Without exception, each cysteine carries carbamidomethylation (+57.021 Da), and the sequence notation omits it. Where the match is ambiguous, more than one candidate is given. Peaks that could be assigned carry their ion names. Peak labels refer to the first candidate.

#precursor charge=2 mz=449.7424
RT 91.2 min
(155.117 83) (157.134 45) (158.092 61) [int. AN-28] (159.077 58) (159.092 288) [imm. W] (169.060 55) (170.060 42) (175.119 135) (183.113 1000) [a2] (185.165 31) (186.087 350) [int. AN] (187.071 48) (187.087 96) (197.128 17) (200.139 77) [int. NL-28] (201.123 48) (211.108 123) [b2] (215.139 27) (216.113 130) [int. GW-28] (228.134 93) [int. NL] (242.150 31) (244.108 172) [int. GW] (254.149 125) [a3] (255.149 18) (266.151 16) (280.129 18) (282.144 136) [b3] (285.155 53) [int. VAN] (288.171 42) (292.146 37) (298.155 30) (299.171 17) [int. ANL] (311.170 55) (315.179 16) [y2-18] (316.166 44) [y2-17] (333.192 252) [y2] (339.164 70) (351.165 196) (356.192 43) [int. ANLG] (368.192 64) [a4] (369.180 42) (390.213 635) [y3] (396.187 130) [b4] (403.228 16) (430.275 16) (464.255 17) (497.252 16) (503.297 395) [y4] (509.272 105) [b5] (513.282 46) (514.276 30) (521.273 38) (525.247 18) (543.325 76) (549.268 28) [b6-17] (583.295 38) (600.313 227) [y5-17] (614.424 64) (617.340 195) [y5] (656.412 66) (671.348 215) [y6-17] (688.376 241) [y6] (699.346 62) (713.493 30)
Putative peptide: (pyro)-QVANLGWK
Probability: 99%
Other contenders: n/a
Modified residues: cyclisation to pyroglutamate on the N-terminus
Elemental formula: C42H63N11O11
Matched intensity: 75%
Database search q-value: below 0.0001
From protein: Large ribosomal subunit protein uL4 (rplD, Q5LLU7)
Position in protein: 140-147
Taxon: Ruegeria pomeroyi
Order taken from the database: Q1-V2, W7-K8

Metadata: Species in the dataset: Alteromonas macleodii and Ruegeria pomeroyi DSS-3. Conditions of this sample: strain: DSS-3; material: cells; medium: acetate. Proteins were subjected to digestion with trypsin. The experiment used Orbitrap Fusion as its mass spectrometer.